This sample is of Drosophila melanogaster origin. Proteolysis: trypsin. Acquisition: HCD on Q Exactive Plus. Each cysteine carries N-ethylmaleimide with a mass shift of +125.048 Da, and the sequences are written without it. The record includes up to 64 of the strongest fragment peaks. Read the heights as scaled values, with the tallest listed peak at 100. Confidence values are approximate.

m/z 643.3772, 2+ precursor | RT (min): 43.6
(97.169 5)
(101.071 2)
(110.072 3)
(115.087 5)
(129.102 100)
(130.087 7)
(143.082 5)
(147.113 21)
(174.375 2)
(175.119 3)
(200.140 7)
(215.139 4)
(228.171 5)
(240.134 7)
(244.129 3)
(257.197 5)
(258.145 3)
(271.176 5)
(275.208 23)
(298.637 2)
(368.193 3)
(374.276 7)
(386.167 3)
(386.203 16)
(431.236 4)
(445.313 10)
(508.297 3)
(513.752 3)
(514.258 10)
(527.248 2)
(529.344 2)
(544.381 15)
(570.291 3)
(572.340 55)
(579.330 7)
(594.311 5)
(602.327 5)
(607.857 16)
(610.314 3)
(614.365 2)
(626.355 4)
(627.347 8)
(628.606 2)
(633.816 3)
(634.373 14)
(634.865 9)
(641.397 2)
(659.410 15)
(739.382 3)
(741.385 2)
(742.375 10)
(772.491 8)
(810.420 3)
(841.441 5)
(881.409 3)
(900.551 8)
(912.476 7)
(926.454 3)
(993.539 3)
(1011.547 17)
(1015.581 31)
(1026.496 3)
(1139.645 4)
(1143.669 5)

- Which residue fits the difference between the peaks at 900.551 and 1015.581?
  The gap equals 115.030 and corresponds to aspartate (D), which has a residue mass of 115.027.

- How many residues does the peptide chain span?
  It has 12 residues.

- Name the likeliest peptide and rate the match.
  {"AAKDQIDVAVKK": "99%"}

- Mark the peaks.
  * 101.071 = immonium Q
* 115.087 = a2
* 129.102 = y1-H2O
* 130.087 = y1-NH3
* 143.082 = b2
* 147.113 = y1
* 200.140 = internal AK
* 228.171 = internal VK
* 244.129 = internal KD
* 257.197 = y2-H2O
* 271.176 = b3
* 275.208 = y2
* 368.193 = b4-H2O
* 374.276 = y3
* 386.203 = b4
* 445.313 = y4
* 508.297 = y9 2+
* 514.258 = b5
* 544.381 = y5
* 572.340 = y10 2+
* 607.857 = y11 2+
* 610.314 = b6-NH3
* 627.347 = b6
* 634.373 = prec-H2O 2+
* 634.865 = prec-NH3 2+
* 641.397 = y6-H2O
* 659.410 = y6
* 742.375 = b7
* 772.491 = y7
* 841.441 = b8
* 900.551 = y8
* 912.476 = b9
* 993.539 = b10-H2O
* 1011.547 = b10
* 1015.581 = y9
* 1139.645 = b11
* 1143.669 = y10

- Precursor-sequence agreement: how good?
  Theoretical m/z 643.3774; mass error -0.2 ppm.

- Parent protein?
  Bifunctional glutamate/proline--tRNA ligase (GluProRS, P28668), residues 767 to 778 (shared; other genes: 1).

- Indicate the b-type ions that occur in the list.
  b2, b3, b4, b5, b6, b7, b8, b9, b10 and b11.